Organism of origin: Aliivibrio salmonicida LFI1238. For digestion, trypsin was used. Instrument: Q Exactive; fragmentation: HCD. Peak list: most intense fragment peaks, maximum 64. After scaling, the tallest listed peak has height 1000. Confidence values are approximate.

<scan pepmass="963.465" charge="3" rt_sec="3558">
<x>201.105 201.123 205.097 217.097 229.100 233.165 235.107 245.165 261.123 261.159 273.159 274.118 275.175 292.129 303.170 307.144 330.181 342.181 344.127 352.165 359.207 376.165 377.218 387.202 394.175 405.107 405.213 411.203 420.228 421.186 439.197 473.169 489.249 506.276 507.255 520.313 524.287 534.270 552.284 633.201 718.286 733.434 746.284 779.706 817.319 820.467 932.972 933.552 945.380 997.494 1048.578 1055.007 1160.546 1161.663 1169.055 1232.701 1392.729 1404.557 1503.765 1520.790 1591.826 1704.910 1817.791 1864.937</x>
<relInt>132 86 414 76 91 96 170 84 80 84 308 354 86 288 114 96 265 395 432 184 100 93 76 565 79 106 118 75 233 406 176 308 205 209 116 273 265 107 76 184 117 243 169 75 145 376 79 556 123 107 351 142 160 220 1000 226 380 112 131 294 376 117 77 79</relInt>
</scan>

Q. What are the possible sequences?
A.
1. FGFSLPMDEC(+57.02)LAQC(+57.02)ALDLSGRPYLK, very strong

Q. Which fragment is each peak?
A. 201.105: int. PM-28; 201.123: int. SL; 205.097: b2; 217.097: int. FS-18; 229.100: int. PM; 235.107: int. FS; 261.123: int. PY; 274.118: int. GFS-18; 292.129: int. GFS; 344.127: int. PMD; 352.165: b3; 405.107: int. DEC(+57.02); 405.213: int. GFSL; 411.203: a4; 421.186: b4-18; 439.197: b4; 473.169: int. PMDE; 520.313: y4; 524.287: a5; 534.270: b5-18; 552.284: b5; 633.201: int. PMDEC(+57.02); 733.434: y6; 746.284: int. PMDEC(+57.02)L; 820.467: y7; 932.972: y16^2; 933.552: y8; 997.494: y17^2; 1048.578: y9; 1055.007: y18^2; 1160.546: y20-17^2; 1161.663: y10; 1169.055: y20^2; 1232.701: y11; 1392.729: y12; 1503.765: y13-17; 1520.790: y13; 1591.826: y14; 1704.910: y15; 1864.937: y16